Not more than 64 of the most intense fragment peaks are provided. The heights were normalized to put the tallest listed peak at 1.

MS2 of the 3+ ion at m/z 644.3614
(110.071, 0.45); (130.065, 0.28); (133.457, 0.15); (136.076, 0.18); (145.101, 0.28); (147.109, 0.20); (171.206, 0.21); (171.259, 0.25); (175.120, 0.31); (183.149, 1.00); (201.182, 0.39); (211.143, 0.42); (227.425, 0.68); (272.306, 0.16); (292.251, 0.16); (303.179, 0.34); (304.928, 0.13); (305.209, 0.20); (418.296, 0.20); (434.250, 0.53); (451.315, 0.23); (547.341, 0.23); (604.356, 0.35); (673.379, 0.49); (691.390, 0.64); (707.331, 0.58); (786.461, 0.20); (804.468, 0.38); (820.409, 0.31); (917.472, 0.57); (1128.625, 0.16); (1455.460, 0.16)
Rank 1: (itraq8)-ELGSLPLPLSTSEQR
Assignment confidence: near certain, 99%
Runners-up: none close
Elemental formula: C77[13C]7H143N22[15N]O28; Monoisotopic mass: 1930.0678 Da; Explained intensity: 59%; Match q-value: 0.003; Protein: Syntaxin-12 (STX12, A0A452FXY3); Residues the ladder does not order: P6-L7, S10-E13
Interpreted peaks: 183.149 internal LP-CO; 691.390 b(4); 707.331 y(6); 917.472 y(8); 434.250 b(1); 673.379 b(4)-H2O; 211.143 internal LP; 804.468 b(5); 604.356 b(3); 303.179 y(2); 175.120 y(1); 820.409 y(7); 547.341 b(2); 786.461 b(5)-H2O

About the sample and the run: Sample species: Capra hircus. Sample details: strain: Anhui white goat; material: ovary; itraq mix: prepubertal and pubertal ovaries. Enzyme used for proteolysis: trypsin. The instrument was Q Exactive HF.